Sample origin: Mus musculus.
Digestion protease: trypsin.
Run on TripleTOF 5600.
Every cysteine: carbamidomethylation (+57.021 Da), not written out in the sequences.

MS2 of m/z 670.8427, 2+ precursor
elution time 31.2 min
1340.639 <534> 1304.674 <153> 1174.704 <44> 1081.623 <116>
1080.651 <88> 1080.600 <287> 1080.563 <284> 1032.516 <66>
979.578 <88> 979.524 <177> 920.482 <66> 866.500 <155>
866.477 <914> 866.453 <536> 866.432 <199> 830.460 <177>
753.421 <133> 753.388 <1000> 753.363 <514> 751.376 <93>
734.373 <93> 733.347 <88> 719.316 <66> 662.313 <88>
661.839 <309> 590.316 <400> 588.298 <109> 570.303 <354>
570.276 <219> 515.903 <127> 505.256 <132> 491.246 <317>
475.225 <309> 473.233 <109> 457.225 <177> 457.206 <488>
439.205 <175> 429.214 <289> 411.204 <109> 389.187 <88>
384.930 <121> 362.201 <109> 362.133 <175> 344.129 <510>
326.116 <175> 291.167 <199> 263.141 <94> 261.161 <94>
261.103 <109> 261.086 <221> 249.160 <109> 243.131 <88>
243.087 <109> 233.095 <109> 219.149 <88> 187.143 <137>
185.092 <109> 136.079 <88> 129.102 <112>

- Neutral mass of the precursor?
  1339.671 Da [(m/z − 1.00728) × 2].

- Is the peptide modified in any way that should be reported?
  No reportable modification.

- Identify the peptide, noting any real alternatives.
  EMTIIYVEASGK - 0.99

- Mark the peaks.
  291.167 [y3]; 362.201 [y4]; 491.246 [y5]; 590.316 [y6]; 753.388 [y7]; 866.453 [y8]; 1080.600 [y10]; 261.086 [b2]; 362.133 [b3]; 475.225 [b4]; 588.298 [b5]; 751.376 [b6]; 129.102 [y1-H2O]; 473.233 [y5-H2O]; 344.129 [b3-H2O]; 457.206 [b4-H2O]; 570.303 [b5-H2O]; 733.347 [b6-H2O]; 1032.516 [b9-H2O]; 233.095 [a2]; 661.839 [parent-H2O++]; 263.141 [int YV]